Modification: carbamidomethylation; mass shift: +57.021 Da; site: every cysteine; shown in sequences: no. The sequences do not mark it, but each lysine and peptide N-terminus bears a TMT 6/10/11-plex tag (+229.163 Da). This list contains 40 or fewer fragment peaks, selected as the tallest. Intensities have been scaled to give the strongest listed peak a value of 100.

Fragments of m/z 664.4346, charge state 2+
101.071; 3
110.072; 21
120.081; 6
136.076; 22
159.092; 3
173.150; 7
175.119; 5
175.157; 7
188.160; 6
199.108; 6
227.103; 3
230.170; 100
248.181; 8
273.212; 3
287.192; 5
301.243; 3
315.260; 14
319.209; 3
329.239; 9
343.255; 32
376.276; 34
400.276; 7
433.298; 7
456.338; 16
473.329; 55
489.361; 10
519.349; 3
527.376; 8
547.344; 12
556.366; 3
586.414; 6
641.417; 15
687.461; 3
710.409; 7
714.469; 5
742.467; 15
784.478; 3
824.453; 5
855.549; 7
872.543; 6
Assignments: 230.17 is whole tag; 315.26 is a1+; 343.26 is b1+; 376.28 is y1+; 456.34 is b2+; 473.33 is y2+; 527.38 is b3+; 586.41 is y3+; 641.42 is b4+; 687.46 is y4+; 714.47 is a5+; 742.47 is b5+; 784.48 is y5-NH3+; 855.55 is b6+; 872.54 is y6+
Best match: LLANTLPK
Certainty: 0.99
PTMs: only the fixed ones | Molecular formula: C56[13C]8H112N12[15N]2O15 | Backbone bonds with an ion: 7 of 7 | Measured neutral mass: 1326.855 Da

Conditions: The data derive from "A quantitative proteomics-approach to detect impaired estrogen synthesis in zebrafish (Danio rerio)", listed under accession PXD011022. The sample was prepared from Danio rerio. Recorded for this sample: material: testis; time: 21 days exposure. Peptides were produced with trypsin as the protease. Note that the instrument was Q Exactive.